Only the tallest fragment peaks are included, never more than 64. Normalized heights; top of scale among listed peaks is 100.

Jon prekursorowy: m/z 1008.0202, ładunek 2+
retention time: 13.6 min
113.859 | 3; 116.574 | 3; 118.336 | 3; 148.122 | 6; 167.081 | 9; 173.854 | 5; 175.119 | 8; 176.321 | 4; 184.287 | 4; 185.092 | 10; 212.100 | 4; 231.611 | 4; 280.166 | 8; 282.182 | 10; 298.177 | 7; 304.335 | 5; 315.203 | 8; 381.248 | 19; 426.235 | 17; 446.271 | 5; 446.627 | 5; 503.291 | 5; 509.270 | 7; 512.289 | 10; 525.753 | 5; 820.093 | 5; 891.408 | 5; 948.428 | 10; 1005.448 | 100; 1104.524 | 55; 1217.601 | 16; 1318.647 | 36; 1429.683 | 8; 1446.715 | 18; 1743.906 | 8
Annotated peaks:
* 175.12 = y1
* 446.27 = y4
* 503.29 = y5
* 891.41 = y9
* 948.43 = y10
* 1005.45 = y11
* 1104.52 = y12
* 1217.60 = y13
* 1318.65 = y14
* 1446.72 = y15
* 1429.68 = y15-NH3
* 167.08 = internal-PS-H2O
* 185.09 = internal-PS
* 280.17 = internal-LPS-H2O
* 282.18 = internal-ALP
* 298.18 = internal-LPS
* 426.24 = internal-PSLQ
Sequence: SALPSLQTLVGGGC(+57.02)GNGTGLR [0.50] or SALPSIQTLVGGGC(+57.02)GNGTGLR [0.50]

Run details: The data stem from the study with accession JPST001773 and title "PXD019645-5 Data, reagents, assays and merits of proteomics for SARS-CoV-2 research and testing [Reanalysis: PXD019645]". The peptides result from digestion with trypsin. The spectra were recorded on Orbitrap Fusion Lumos.